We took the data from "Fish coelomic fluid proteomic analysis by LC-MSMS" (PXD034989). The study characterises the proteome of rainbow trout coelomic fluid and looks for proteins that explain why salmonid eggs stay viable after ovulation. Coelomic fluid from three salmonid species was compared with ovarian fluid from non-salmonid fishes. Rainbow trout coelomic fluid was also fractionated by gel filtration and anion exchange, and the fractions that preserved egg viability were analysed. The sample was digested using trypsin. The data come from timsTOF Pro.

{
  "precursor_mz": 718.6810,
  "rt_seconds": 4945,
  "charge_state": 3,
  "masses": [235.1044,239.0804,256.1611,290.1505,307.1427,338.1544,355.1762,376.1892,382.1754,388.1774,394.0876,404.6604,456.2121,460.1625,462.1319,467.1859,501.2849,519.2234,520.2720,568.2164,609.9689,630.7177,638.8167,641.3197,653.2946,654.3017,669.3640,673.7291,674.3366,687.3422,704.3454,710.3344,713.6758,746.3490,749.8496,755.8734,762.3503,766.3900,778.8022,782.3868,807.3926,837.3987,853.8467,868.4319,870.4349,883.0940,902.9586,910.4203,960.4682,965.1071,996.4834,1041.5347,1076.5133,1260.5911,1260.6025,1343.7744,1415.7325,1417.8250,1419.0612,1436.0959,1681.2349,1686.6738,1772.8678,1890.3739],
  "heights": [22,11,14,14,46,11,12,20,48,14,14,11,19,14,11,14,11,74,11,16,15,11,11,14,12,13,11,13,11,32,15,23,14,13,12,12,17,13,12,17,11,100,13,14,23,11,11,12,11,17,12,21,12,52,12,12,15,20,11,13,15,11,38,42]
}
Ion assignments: {"235.1044": "b2", "307.1427": "y2", "382.1754": "b3", "456.2121": "internal KDPD", "519.2234": "y4", "687.3422": "y12²⁺", "762.3503": "y6", "837.3987": "y14²⁺", "960.4682": "y16²⁺", "1260.5911": "y11", "1772.8678": "y15"}
Candidate sequences: {"YAFVNWINAALEKDPDC[Carbamidomethyl]K": "90%"}
Modified residues: carbamidomethylation on C17; Theoretical neutral mass: 2153.0252 Da; Share of listed intensity explained: 38%; Order not fixed by the main ion series: Y1-A2, N5-W6, N8-E12, K13-D14, P15-D16, C17-K18